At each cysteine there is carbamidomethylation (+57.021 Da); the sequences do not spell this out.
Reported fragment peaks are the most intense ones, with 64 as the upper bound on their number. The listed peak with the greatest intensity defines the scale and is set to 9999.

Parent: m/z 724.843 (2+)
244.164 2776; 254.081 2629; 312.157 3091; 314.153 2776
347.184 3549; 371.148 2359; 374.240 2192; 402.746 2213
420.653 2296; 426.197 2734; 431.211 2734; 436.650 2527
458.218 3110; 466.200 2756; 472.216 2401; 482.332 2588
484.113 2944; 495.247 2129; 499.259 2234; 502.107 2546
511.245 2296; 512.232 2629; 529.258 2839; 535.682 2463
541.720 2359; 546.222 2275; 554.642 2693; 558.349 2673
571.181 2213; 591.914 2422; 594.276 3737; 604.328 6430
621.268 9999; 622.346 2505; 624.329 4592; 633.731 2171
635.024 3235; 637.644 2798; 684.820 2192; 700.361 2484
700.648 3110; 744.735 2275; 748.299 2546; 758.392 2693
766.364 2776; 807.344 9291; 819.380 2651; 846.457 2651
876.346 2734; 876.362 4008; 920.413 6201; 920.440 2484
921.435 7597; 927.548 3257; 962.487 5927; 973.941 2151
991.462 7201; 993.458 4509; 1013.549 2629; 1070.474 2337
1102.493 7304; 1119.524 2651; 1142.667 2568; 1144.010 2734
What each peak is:
244.164  y2+ +PK
621.268  y5+ +MMD
807.344  y6+ +W
920.440  y7+ +I
991.462  y8+ +A
1119.524  y9+ +Q
458.218  b4+
529.258  b5+ +A
472.216  y4-H2O+
1102.493  y9-NH3+
312.157  b3-H2O+
511.245  b5-H2O+
512.232  b5-NH3+
624.329  b6-H2O+
431.211  int. IWM
499.259  int. QAIW
Candidate: N[Deamidated]TLQAIWMMDPK, confident, 98%
Modifications: deamidation on N1; Molecular formula: C64H101N15O19S2; Calculated monoisotopic mass: 1447.6840 Da; Explained intensity: 32%; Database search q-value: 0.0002; Observed mass: 1447.671 Da; Order taken from the database: N1-L3, M8-D10, P11-K12

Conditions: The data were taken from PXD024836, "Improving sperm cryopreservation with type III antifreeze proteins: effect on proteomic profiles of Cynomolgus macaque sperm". Sample details: organism: Macaca fascicularis; material: sperm. The enzyme used for digestion was trypsin. The spectra were recorded on timsTOF Pro.